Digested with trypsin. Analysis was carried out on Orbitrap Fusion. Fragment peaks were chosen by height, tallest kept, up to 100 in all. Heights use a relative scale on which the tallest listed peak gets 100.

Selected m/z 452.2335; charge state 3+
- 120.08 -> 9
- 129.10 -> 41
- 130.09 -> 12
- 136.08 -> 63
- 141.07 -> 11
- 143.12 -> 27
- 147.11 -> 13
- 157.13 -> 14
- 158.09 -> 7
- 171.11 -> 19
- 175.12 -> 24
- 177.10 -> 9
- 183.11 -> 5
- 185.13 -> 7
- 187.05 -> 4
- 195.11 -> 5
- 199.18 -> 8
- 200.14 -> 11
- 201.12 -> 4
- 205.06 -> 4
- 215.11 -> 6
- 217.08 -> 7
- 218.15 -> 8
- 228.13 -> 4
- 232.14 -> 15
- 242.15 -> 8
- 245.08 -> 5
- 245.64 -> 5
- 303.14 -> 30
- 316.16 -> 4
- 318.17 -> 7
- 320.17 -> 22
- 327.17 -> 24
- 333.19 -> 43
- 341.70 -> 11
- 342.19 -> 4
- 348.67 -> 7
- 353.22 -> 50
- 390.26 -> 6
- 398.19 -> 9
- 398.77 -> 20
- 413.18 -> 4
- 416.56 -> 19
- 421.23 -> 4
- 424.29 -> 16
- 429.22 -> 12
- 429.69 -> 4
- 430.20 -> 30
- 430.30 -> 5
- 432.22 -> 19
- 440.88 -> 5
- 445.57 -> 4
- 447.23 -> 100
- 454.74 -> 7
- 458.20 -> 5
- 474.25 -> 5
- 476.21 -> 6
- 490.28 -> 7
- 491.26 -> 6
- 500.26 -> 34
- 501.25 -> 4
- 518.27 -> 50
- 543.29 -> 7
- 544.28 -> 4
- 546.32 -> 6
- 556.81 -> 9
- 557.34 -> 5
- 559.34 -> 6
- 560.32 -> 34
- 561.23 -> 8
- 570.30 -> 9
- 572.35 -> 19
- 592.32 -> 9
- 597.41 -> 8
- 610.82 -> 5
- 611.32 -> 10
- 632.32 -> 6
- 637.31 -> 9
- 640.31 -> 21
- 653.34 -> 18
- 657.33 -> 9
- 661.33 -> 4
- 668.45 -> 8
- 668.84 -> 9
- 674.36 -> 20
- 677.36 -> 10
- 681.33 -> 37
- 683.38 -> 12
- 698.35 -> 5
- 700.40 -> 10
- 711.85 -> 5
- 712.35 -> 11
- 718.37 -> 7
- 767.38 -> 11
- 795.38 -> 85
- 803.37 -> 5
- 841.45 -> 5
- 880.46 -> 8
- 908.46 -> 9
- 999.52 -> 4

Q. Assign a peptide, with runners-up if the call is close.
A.
  YRPTYNLNTGR, 0.99

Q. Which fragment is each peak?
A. 175.12 is y1, 232.14 is y2, 333.19 is y3, 447.23 is y4, 560.32 is y5, 674.36 is y6, 320.17 is b2, 518.27 is b4, 681.33 is b5, 795.38 is b6, 398.19 is b6^2+, 908.46 is b7, 454.74 is b7^2+, 158.09 is y1-NH3, 215.11 is y2-NH3, 316.16 is y3-NH3, 429.22 is y4-H2O, 430.20 is y4-NH3, 543.29 is y5-NH3, 657.33 is y6-NH3, 303.14 is b2-NH3, 500.26 is b4-H2O, 490.28 is a4, 653.34 is a5, 767.38 is a6, 880.46 is a7, 200.14 is internal-NL-CO, 228.13 is internal-NL, 476.21 is internal-PTYN, 136.08 is imm Y

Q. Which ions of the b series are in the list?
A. b2, b4, b5, b6 and b7.